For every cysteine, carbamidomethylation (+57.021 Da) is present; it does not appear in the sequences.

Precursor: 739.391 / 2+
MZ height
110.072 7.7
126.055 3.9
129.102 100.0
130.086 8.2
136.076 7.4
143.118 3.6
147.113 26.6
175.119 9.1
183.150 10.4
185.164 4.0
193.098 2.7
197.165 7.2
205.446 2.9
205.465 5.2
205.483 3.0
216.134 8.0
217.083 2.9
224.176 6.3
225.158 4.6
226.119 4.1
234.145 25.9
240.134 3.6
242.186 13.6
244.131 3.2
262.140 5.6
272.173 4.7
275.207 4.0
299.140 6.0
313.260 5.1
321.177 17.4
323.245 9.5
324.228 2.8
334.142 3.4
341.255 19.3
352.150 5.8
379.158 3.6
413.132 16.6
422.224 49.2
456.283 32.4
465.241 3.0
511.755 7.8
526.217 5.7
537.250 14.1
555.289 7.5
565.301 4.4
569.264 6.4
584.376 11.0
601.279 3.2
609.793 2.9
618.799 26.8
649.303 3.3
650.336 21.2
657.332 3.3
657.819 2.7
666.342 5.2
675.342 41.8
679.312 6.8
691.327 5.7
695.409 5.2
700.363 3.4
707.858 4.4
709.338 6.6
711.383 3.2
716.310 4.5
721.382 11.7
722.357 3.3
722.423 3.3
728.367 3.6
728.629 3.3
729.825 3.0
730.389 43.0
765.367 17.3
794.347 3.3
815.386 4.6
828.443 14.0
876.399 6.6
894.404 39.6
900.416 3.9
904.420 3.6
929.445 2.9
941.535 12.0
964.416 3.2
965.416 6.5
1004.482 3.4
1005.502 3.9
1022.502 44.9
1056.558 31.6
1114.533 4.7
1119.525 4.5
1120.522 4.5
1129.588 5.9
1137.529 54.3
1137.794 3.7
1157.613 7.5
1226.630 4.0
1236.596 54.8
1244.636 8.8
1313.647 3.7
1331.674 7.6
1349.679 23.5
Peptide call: KLVDKEDIDTSSK - very strong
Elemental formula: C62H108N16O25 | Monoisotopic mass: 1476.7672 Da | Explained intensity: 77% | Cleavages seen: 12 of 12 | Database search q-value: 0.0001 | Protein: RNA-binding protein 6 (RBM6, P78332) | Protein positions: 1042-1054 | Protein's organism: Homo sapiens | Measured neutral mass: 1476.767 Da
Peak identities: 129.102 -> y1-H2O, 130.086 -> y1-NH3, 147.113 -> y1, 216.134 -> y2-H2O, 217.083 -> int DT, 224.176 -> b2-H2O, 225.158 -> b2-NH3, 234.145 -> y2, 242.186 -> b2, 244.131 -> int DK, 313.260 -> a3, 321.177 -> y3, 323.245 -> b3-H2O, 324.228 -> b3-NH3, 341.255 -> b3, 422.224 -> y4, 456.283 -> b4, 511.755 -> y9 2+, 537.250 -> y5, 569.264 -> y10 2+, 584.376 -> b5, 609.793 -> y11-H2O 2+, 618.799 -> y11 2+, 650.336 -> y6, 657.332 -> b12-H2O 2+, 657.819 -> b12-NH3 2+, 666.342 -> b12 2+, 675.342 -> y12 2+, 695.409 -> b6-H2O, 730.389 -> prec-H2O 2+, 765.367 -> y7, 828.443 -> b7, 876.399 -> y8-H2O, 894.404 -> y8, 941.535 -> b8, 1004.482 -> y9-H2O, 1022.502 -> y9, 1056.558 -> b9, 1119.525 -> y10-H2O, 1120.522 -> y10-H2O iso1, 1137.529 -> y10, 1157.613 -> b10, 1226.630 -> b11-H2O, 1236.596 -> y11, 1244.636 -> b11, 1313.647 -> b12-H2O, 1331.674 -> b12, 1349.679 -> y12

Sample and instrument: Sample species: Homo sapiens. Sample details: material: anti-Flag immunoprecipitate from whole-cell lysate; extract: Flag affinity pull-down, SDS-PAGE gel bands. Proteolysis: trypsin. Instrument and fragmentation method: Q Exactive HF, HCD.